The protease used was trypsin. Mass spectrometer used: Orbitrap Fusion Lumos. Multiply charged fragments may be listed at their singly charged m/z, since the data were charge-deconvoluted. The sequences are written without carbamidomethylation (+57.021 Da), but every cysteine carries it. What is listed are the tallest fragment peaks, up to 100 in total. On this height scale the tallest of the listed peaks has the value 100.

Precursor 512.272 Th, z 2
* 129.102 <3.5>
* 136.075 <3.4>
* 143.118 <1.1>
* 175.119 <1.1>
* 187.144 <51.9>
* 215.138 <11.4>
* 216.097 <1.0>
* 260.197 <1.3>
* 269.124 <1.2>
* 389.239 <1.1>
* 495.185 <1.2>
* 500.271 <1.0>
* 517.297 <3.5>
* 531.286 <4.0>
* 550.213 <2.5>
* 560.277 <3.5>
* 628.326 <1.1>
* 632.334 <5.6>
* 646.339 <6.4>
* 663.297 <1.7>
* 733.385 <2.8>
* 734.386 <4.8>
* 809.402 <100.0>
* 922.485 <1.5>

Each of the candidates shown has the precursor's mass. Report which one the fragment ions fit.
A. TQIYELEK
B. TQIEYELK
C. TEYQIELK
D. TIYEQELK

D (TIYEQELK). Matches (b and y ions) = 2 for A, 3 for B, 3 for C and 7 for D.

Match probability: 99%
Annotated peaks:
129.10,y1-H2O
136.08,immonium Y
187.14,a2
215.14,b2
260.20,y2
389.24,y3
500.27,y4-NH3
517.30,y4
550.21,YEQE internal
628.33,y5-H2O
646.34,y5
809.40,y6
922.49,y7